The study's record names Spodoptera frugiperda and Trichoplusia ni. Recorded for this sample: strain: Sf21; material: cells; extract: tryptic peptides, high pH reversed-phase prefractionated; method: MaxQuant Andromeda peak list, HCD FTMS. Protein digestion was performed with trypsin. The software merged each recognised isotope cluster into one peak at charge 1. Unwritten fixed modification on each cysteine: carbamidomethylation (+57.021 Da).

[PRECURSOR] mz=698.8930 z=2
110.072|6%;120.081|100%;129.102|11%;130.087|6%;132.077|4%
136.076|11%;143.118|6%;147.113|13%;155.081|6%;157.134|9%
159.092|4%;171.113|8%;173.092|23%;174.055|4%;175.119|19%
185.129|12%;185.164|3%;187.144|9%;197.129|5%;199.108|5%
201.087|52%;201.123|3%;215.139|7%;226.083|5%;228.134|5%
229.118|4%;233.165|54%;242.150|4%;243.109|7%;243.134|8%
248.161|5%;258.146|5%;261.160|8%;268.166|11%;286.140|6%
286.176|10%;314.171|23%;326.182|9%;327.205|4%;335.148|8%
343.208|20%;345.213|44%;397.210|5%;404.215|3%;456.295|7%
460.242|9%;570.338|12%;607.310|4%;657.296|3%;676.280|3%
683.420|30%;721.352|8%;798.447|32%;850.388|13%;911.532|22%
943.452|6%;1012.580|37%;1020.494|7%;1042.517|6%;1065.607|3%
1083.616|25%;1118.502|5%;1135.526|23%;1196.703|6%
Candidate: AELATLDLNLPAR [0.99]
Modifications: none
Precursor error: -0.5 ppm
Matched intensity: 39%
Backbone bonds with an ion: 10 of 12
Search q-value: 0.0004
Measured neutral mass: 1395.771 Da
Annotated peaks: 175.119 y1, 343.208 y3, 456.295 y4, 570.338 y5, 683.420 y6, 798.447 y7, 911.532 y8, 1012.580 y9, 1083.616 y10, 1196.703 y11, 201.087 b2, 314.171 b3, 326.182 y3-NH3, 1065.607 y10-H2O, 173.092 a2, 286.176 a3